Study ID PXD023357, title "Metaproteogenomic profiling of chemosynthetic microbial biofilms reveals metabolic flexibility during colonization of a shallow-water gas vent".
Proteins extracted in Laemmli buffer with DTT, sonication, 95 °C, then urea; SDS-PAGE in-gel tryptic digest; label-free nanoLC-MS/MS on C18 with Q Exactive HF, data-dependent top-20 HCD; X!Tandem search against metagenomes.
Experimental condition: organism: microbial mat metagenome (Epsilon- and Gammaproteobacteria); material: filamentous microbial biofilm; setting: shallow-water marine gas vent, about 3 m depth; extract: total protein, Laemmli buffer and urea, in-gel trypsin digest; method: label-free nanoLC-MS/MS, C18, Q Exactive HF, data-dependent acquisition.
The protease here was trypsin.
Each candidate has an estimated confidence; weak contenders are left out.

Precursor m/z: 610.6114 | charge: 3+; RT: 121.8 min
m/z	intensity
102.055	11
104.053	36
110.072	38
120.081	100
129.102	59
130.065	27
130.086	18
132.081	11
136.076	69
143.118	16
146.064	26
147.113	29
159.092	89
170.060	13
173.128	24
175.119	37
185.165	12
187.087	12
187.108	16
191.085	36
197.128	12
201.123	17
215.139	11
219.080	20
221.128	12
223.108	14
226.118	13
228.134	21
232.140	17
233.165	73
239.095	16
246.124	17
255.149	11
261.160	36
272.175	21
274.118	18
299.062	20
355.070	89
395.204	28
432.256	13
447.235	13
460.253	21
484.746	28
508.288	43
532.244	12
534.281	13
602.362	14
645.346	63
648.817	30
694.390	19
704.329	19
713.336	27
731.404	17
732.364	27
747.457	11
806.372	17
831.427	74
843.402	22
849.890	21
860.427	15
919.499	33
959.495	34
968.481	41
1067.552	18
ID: MSWDNDIHWHLYGR
Reliability: high
Other candidates: n/a
Chemical formula: C83H112N24O22S; Calculated monoisotopic mass: 1828.8104 Da; Mass error: +1.1 ppm; Bonds covered: 10 of 13; Observed mass: 1828.812 Da
Peaks accounted for:
102.055	11	unassigned
104.053	36	M immonium
110.072	38	H immonium
120.081	100	unassigned
129.102	59	unassigned
130.065	27	unassigned
130.086	18	unassigned
132.081	11	unassigned
136.076	69	Y immonium
143.118	16	unassigned
146.064	26	unassigned
147.113	29	unassigned
159.092	89	W immonium
170.060	13	unassigned
173.128	24	unassigned
175.119	37	y1
185.165	12	unassigned
187.087	12	unassigned
187.108	16	unassigned
191.085	36	a2
197.128	12	unassigned
201.123	17	unassigned
215.139	11	unassigned
219.080	20	b2
221.128	12	unassigned
223.108	14	unassigned
226.118	13	unassigned
228.134	21	unassigned
232.140	17	y2
233.165	73	unassigned
239.095	16	unassigned
246.124	17	unassigned
255.149	11	unassigned
261.160	36	unassigned
272.175	21	unassigned
274.118	18	unassigned
299.062	20	unassigned
355.070	89	unassigned
395.204	28	y3
432.256	13	unassigned
447.235	13	unassigned
460.253	21	unassigned
484.746	28	y7^2
508.288	43	y4
532.244	12	unassigned
534.281	13	unassigned
602.362	14	unassigned
645.346	63	y5
648.817	30	unassigned
694.390	19	unassigned
704.329	19	y11-18^2
713.336	27	y11^2
731.404	17	unassigned
732.364	27	unassigned
747.457	11	unassigned
806.372	17	y12^2
831.427	74	y6
843.402	22	unassigned
849.890	21	y13^2
860.427	15	unassigned
919.499	33	unassigned
959.495	34	unassigned
968.481	41	y7
1067.552	18	unassigned